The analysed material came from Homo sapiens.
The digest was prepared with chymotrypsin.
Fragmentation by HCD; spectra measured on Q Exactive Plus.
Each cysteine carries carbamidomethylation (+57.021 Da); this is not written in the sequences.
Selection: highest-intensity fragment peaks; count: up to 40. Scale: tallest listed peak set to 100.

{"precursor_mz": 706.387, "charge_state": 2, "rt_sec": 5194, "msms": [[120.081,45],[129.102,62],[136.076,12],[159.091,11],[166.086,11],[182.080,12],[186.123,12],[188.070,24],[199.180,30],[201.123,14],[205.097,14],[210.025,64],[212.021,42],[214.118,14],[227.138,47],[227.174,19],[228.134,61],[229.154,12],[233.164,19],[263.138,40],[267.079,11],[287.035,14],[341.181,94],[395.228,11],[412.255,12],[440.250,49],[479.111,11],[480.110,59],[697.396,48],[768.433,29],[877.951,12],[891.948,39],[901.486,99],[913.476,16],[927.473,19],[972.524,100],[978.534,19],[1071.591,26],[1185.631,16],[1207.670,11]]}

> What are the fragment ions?
W immonium: 159.09
int(NV-CO): 186.12
y1: 205.10
int(NV): 214.12
b2: 227.14
int(LN): 228.13
b3: 341.18
a4: 412.26
b4: 440.25
int(PVRDTK): 697.40
y7: 901.49
y8: 972.52
b9: 978.53
y9: 1071.59
y10: 1185.63
b11: 1207.67

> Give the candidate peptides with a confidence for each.
* [Acetyl]-ALNVAPVRDTKW, confident

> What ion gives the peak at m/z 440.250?
m/z 440.250 is labelled b4, which refers to the first 4 residues (ALNV), charge 1+.

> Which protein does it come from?
Muscleblind-like protein 2 (MBNL2, Q5VZF2), residues 2 to 13.

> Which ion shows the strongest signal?
You are looking at y8 at m/z 972.524, which corresponds to the last 8 residues (APVRDTKW), charge 1+.

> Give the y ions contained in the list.
y1, y7, y8, y9 and y10.